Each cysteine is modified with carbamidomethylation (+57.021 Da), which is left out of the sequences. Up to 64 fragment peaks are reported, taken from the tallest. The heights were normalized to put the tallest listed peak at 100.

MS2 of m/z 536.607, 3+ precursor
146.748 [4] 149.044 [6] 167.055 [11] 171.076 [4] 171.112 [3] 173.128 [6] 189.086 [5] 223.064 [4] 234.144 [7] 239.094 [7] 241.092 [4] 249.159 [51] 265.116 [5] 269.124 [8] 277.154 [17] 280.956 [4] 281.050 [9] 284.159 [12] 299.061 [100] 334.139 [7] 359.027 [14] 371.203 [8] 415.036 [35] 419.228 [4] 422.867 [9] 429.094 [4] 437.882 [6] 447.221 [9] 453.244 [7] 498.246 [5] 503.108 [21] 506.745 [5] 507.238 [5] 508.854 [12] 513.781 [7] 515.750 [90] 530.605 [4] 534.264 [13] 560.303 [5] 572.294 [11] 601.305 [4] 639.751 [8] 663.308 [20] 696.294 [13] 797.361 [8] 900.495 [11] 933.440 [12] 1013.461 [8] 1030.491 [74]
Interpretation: LYTSIPGNVEYHSK
Probability: 99%
Modifications: none | Elemental formula: C73H110N18O23 | Matched intensity: 51% | Precursor neutral mass: 1606.799 Da | Residues whose order the peaks leave open: L1-Y2, T3-S4, G7-V9, S13-K14
Peak annotations: 515.750: y9^2+ | 1030.491: y9 | 249.159: a2 | 663.308: y5 | 277.154: b2 | 534.264: y4 | 933.440: y8 | 572.294: y10^2+ | 447.221: b4-H2O | 1013.461: y9-NH3 | 269.124: int PGN | 371.203: y3 | 234.144: y2 | 560.303: b5-H2O | 507.238: y9-NH3^2+ | 265.116: int YT | 506.745: y9-H2O^2+ | 189.086: int TS | 171.076: int TS-H2O | 530.605: precursor-H2O^3+

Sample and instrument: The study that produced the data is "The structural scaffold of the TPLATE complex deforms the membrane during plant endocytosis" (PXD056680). Species: Arabidopsis thaliana. Enzyme: trypsin.